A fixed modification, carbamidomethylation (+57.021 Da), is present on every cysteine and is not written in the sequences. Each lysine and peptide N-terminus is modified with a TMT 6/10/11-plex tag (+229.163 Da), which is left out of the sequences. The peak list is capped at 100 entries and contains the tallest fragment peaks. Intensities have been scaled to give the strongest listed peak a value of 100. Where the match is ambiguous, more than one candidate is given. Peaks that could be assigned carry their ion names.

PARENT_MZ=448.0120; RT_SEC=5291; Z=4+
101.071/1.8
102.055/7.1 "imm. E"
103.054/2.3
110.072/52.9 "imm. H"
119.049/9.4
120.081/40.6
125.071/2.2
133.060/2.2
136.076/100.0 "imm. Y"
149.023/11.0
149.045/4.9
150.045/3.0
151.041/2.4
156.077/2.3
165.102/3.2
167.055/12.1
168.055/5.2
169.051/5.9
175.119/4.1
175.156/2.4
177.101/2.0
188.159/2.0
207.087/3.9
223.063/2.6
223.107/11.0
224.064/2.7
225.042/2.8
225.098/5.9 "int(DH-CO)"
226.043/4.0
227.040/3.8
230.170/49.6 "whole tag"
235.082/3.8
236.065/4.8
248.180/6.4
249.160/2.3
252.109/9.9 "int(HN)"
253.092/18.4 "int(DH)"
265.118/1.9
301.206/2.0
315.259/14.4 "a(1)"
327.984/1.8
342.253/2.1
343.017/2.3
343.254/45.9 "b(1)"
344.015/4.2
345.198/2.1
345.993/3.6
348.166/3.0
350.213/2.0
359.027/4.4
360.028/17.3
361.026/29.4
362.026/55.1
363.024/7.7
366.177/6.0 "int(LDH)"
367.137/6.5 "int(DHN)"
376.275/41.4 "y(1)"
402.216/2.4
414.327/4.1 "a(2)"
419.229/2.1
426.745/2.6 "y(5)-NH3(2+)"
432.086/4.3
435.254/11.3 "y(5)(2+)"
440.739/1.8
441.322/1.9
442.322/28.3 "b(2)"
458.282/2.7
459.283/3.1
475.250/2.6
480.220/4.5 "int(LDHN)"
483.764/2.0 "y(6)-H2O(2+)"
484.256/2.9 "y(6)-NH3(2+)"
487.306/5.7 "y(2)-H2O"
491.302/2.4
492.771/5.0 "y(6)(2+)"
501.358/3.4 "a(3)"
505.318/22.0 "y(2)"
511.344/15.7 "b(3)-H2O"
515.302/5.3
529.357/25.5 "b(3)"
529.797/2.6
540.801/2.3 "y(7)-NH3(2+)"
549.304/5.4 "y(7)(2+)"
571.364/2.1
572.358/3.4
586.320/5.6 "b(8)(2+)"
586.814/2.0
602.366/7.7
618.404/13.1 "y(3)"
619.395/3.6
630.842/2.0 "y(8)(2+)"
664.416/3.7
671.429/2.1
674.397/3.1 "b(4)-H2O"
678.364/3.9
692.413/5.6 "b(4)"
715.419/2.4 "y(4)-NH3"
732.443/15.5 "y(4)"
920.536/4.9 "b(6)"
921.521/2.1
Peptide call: LVSYLDHNLEK
Certainty: 0.99
Could also be: none in contention
Explained intensity: 60%
Bond coverage: 10 of 10
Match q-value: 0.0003

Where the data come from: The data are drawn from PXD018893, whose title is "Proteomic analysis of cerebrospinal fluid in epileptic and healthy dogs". The sample was obtained from Canis lupus familiaris. Cerebrospinal fluid proteomes of healthy dogs, dogs with idiopathic epilepsy with or without antiepileptic medication, and dogs with seizures due to structural brain abnormalities were compared. Individual samples were TMT-labelled and multiplexed with a pooled internal standard. Sample details: material: cerebrospinal fluid. Enzymatic digestion was performed using trypsin. Mass spectrometer: Q Exactive Plus.